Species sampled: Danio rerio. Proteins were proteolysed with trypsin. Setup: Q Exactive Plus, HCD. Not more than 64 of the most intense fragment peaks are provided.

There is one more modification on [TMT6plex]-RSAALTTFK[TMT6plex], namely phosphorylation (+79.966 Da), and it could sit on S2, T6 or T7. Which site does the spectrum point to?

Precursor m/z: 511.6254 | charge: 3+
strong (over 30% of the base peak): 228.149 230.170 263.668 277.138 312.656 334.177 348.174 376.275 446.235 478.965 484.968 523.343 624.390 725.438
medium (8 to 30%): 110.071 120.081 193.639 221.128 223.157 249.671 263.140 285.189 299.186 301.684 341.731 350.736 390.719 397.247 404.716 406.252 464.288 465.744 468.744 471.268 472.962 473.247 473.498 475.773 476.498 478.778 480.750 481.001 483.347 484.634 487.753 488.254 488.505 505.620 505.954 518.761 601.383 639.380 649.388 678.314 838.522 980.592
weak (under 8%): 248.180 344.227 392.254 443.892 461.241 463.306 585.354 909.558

Assigned site S2: [TMT6plex]-RS[Phospho]AALTTFK[TMT6plex]. b2^2 at 277.138, b4^2 at 348.174 and y4 at 725.438 can be explained by S2 but not by T6. What is seen for b4^2 at 348.174, y3 at 624.390 and y4 at 725.438 fits S2 and does not fit T7.

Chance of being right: 0.99
Annotated peaks: 120.081 [immonium F] | 193.639 [b1^2] | 228.149 [b2-H3PO4^2] | 230.170 [tag ion] | 263.668 [b3-H3PO4^2] | 277.138 [b2^2] | 299.186 [b4-H3PO4^2] | 312.656 [b3^2] | 348.174 [b4^2] | 376.275 [y1] | 404.716 [b5^2] | 406.252 [b6-H3PO4^2] | 446.235 [b6-H2O^2] | 478.965 [p-H3PO4^3] | 505.620 [p-H2O^3] | 505.954 [p-H2O^3 isotope] | 523.343 [y2] | 624.390 [y3] | 678.314 [b4-NH3] | 725.438 [y4] | 838.522 [y5] | 909.558 [y6] | 980.592 [y7]